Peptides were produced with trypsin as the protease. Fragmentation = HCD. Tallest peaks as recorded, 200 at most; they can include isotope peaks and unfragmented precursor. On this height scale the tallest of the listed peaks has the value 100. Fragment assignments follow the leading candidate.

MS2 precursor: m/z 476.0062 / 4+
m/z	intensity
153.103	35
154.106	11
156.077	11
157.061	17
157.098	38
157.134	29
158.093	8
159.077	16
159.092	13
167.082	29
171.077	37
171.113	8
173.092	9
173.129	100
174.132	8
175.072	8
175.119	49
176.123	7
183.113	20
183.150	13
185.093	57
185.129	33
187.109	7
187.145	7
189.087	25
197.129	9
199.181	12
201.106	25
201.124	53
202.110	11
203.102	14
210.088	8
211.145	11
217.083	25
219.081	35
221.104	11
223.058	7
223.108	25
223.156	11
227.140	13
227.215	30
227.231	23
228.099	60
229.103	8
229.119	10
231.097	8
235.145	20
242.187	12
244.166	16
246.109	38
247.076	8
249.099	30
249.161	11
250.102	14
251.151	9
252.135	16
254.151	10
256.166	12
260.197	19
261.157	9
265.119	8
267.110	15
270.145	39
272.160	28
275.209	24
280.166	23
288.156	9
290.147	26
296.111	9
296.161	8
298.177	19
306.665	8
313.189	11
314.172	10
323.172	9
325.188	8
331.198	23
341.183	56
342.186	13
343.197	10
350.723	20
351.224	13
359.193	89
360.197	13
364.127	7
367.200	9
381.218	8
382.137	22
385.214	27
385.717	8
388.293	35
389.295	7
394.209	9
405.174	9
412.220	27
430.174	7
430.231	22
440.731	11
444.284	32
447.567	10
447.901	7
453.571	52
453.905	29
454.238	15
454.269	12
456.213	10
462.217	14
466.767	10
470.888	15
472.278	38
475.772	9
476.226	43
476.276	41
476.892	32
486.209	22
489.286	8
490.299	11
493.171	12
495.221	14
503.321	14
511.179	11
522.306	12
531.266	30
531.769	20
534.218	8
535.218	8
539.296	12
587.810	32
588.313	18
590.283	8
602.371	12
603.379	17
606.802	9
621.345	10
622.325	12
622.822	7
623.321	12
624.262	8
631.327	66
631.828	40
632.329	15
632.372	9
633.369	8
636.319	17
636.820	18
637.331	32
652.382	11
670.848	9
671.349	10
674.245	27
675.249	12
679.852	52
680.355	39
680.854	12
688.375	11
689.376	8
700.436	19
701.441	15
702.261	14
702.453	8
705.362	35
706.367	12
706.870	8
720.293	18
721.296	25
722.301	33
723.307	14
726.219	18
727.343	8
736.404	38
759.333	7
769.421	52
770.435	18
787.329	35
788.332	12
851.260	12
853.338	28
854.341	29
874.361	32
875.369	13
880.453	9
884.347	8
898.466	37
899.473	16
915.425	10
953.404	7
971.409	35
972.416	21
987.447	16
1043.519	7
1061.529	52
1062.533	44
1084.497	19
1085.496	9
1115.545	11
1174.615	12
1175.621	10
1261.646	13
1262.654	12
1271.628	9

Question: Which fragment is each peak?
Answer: 173.13 -> a2, 359.19 -> b4, 631.33 -> y10++, 228.10 -> int. SSA-H2O, 341.18 -> b4-H2O, 201.12 -> b2, 679.85 -> y11++, 769.42 -> y6, 1061.53 -> y8, 453.57 -> y11+++, 1062.53 -> y8 isotope, 631.83 -> y10++ isotope, 680.36 -> y11++ isotope, 270.15 -> b3-H2O, 246.11 -> int. SSA, 472.28 -> b5, 898.47 -> y7, 388.29 -> y3, 444.28 -> a5, 587.81 -> y9++, 531.27 -> y8++, 453.91 -> y11+++ isotope, 272.16 -> int. SAL, 385.21 -> y6++, 275.21 -> y2, 331.20 -> a4, 280.17 -> int. PSI-H2O, 382.14 -> int. HED, 531.77 -> y8++ isotope, 183.11 -> b2-H2O, 298.18 -> int. PSI, 588.31 -> y9++ isotope, 899.47 -> y7 isotope, 454.24 -> y11+++ 2nd isotope, 632.33 -> y10++ 2nd isotope, 495.22 -> int. HEDI, 503.32 -> y4, 360.20 -> b4 isotope, 1261.65 -> y10, 342.19 -> b4-H2O isotope, 454.27 -> b5-H2O, 622.33 -> y10-H2O++, 680.85 -> y11++ 2nd isotope, 1262.65 -> y10 isotope, 1174.62 -> y9, 256.17 -> int. ALA, 511.18 -> int. EHED, 440.73 -> y7-H2O++, 343.20 -> int. SALA, 254.15 -> int. SAL-H2O, 1175.62 -> y9 isotope, 671.35 -> y11-H2O++ isotope, 670.85 -> y11-H2O++, 880.45 -> y7-H2O, 288.16 -> b3, 590.28 -> int. PSIYE, 229.10 -> int. SSA-H2O isotope, 174.13 -> a2 isotope, 385.72 -> y6++ isotope, 727.34 -> int. PSIYEH, 430.17 -> int. YEH, 389.30 -> y3 isotope, 364.13 -> int. HED-H2O, 622.82 -> y10-H2O++ isotope, 1043.52 -> y8-H2O

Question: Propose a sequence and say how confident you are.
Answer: LSSALAPSIYEHEDIKK 0.99

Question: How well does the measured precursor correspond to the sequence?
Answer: The error is +0.8 ppm, given a calculated m/z of 476.0058.

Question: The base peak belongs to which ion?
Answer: The peak at m/z 173.129 is a2: the first 2 residues (LS), charge 1+, minus CO.

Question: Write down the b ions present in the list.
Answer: b2, b3, b4 and b5.

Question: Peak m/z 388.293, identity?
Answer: The m/z 388.293 peak is y3, meaning the last 3 residues (IKK), charge 1+.